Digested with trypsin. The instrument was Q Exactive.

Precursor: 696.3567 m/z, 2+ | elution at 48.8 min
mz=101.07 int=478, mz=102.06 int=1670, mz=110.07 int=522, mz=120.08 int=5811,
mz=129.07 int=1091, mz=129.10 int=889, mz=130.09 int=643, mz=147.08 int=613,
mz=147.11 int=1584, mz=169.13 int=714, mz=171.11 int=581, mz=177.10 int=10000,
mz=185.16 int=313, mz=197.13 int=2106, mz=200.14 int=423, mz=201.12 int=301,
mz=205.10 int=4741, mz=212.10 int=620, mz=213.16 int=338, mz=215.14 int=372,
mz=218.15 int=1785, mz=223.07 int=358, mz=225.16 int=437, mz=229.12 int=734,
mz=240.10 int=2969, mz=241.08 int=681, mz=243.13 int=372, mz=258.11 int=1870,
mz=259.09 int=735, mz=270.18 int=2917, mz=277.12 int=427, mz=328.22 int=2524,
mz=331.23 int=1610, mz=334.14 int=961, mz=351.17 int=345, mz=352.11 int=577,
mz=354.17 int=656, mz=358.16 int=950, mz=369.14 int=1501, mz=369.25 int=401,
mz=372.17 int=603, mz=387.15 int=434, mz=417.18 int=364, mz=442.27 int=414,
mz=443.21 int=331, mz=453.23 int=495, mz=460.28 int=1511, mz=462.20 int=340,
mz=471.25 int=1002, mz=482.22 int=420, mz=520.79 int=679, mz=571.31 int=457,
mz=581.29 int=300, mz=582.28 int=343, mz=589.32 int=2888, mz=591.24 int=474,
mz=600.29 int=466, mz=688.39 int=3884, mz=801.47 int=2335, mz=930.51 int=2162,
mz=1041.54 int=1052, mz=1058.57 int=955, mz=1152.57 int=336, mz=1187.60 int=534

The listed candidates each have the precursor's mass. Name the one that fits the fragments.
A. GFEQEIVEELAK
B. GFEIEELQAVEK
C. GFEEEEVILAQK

Answer: A

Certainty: 99%
Identified fragments: 101.07 -> immonium Q, 102.06 -> immonium E, 120.08 -> immonium F, 129.10 -> y1-H2O, 130.09 -> y1-NH3, 147.11 -> y1, 177.10 -> a2, 185.16 -> internal-IV-CO, 200.14 -> y2-H2O, 201.12 -> y2-NH3, 205.10 -> b2, 213.16 -> internal-IV, 215.14 -> internal-EI-CO, 218.15 -> y2, 229.12 -> internal-VE, 240.10 -> internal-EQ-H2O, 241.08 -> internal-EE-H2O, 243.13 -> internal-EI, 258.11 -> internal-EQ, 259.09 -> internal-EE, 277.12 -> internal-FE, 331.23 -> y3, 334.14 -> b3, 354.17 -> internal-EEL-H2O, 358.16 -> internal-VEE, 369.14 -> internal-EQE-H2O, 372.17 -> internal-EEL, 387.15 -> internal-EQE, 442.27 -> y4-H2O, 443.21 -> internal-EELA, 460.28 -> y4, 462.20 -> b4, 471.25 -> internal-EIVE, 520.79 -> y9-H2O++, 571.31 -> y5-H2O, 589.32 -> y5, 591.24 -> b5, 688.39 -> y6, 801.47 -> y7, 930.51 -> y8, 1041.54 -> y9-NH3, 1058.57 -> y9, 1187.60 -> y10